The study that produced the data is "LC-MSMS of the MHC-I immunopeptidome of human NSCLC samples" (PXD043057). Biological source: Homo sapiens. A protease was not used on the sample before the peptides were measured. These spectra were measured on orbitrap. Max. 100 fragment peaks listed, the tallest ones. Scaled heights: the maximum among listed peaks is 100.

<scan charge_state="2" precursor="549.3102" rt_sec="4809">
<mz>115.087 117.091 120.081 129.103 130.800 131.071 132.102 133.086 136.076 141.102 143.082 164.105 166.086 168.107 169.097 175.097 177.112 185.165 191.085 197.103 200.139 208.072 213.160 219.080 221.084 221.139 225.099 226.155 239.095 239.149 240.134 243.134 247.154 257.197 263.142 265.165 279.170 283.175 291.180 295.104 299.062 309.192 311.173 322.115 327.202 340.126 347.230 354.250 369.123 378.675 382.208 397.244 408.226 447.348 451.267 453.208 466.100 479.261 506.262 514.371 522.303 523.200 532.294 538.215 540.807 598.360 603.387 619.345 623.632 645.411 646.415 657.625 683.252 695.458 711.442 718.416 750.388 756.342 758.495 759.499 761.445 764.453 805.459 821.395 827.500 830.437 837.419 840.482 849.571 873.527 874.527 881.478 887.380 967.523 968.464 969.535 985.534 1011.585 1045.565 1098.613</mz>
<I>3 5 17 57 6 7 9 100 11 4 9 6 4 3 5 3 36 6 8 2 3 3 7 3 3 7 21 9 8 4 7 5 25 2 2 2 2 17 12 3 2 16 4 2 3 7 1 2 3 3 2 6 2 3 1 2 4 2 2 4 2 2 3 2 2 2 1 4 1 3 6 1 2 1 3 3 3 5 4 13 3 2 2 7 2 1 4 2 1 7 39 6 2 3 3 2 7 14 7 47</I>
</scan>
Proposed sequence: SHDLMLLRL [90%]
PTMs: none
Mass error: -0.4 ppm
Share of listed intensity explained: 8%
Bond coverage: 5 of 8
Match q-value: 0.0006
Measured neutral mass: 1096.606 Da
Order taken from the database: S1-H2, L6-R8
Assigned peaks: 132.102 (y1) | 197.103 (a2) | 225.099 (b2) | 322.115 (b3-H2O) | 340.126 (b3) | 453.208 (b4) | 514.371 (y4) | 645.411 (y5) | 758.495 (y6) | 873.527 (y7)